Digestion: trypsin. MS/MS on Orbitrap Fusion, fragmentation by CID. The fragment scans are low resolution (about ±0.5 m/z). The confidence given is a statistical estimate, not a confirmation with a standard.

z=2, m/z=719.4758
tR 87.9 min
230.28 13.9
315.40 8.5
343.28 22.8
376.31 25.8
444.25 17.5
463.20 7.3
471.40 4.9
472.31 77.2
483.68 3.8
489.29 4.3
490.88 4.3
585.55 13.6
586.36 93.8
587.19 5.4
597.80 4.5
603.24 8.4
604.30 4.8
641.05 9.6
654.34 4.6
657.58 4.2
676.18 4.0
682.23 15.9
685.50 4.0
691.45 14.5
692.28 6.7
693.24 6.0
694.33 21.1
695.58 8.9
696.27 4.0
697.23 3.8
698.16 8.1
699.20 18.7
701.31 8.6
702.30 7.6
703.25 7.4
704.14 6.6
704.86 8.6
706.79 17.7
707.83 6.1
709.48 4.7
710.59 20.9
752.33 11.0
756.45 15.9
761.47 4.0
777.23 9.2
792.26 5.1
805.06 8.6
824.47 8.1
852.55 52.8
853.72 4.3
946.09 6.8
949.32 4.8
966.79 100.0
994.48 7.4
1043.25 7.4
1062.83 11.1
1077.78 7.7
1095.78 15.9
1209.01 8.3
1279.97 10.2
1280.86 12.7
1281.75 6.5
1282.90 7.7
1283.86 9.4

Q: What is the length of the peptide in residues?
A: The peptide has 8 residues.

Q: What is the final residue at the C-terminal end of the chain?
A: Lysine, K.

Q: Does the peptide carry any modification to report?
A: Yes, as follows: a TMT 6/10/11-plex tag on the N-terminus, acetylation on K5 and a TMT 6/10/11-plex tag on K8.

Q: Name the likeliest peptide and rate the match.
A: [TMT6plex]-LEPLK[Acetyl]PLK[TMT6plex]
P(correct): 99%
Other candidates: none close

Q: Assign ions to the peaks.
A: 315.40 is a1 | 343.28 is b1 | 376.31 is y1 | 444.25 is a2 | 471.40 is y2-H2O | 472.31 is b2 | 489.29 is y2 | 586.36 is y3 | 587.19 is y3+i | 682.23 is b4 | 710.59 is p-H2O²⁺ | 756.45 is y4 | 852.55 is b5 | 853.72 is b5+i | 966.79 is y6 | 1062.83 is b7 | 1077.78 is y7-H2O | 1095.78 is y7

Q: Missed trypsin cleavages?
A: None were missed.

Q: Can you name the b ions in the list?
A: b1, b2, b4, b5 and b7.